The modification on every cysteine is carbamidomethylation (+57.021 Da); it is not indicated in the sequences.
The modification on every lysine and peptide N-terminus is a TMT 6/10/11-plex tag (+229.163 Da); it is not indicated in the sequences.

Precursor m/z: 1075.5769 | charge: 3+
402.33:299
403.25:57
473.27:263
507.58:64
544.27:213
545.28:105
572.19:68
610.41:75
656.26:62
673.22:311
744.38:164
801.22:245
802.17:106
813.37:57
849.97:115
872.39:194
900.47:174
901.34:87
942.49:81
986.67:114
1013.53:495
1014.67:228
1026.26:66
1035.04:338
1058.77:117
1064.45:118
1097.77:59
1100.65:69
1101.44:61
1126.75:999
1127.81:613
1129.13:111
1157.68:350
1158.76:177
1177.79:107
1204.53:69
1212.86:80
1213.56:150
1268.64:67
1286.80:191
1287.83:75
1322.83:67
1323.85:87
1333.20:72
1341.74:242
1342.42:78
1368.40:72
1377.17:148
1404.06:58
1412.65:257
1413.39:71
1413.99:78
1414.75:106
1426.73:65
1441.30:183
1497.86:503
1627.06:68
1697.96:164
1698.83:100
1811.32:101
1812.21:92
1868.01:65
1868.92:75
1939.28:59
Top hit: SENIAGVLLPVFEVLQEGNNAQEAAGLGR
Match confidence: 99%
Other candidates: none close
Mods: only the fixed ones
Chemical formula: C138[13C]4H231N38[15N]O46
Precursor error: +1.5 ppm
Taxon: Paratrimastix pyriformis
Measured neutral mass: 3223.709 Da
Order not shown by the fragments: S1-N3, I4-A5, G6-V7, P10-V11, F12-V14, A21-E23, G26-R29
Peak assignments:
y4: 402.33
y4 isotope: 403.25
y5: 473.27
y6: 544.27
y7 or b4: 673.22
b5: 744.38
y8 or b6: 801.22
b14(2+): 849.97
y9: 872.39
b7: 900.47
b7 isotope: 901.34
y10: 986.67
b8: 1013.53
b8 isotope: 1014.67
b17(2+): 1035.04
y21-H2O(2+): 1097.77
y11: 1100.65
b9: 1126.75
b9 isotope: 1127.81
y12: 1157.68
y12 isotope: 1158.76
y13-H2O: 1268.64
y13: 1286.80
y13 isotope: 1287.83
b11: 1322.83
y26(2+): 1333.20
b24(2+): 1377.17
b25(2+): 1412.65
y14: 1414.75
b14: 1697.96
b14 isotope: 1698.83
b16: 1939.28

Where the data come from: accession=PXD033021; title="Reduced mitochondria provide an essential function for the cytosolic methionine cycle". Material from Paratrimastix pyriformis was analysed. Sample conditions: material: cells; tmt channels: differential centrifugation subcellular fractions (LOPIT). For digestion, trypsin was used. The fragmentation method was CID, and the measurements were made on Orbitrap Fusion. Fragment masses are of low resolution, good to about 0.5 m/z.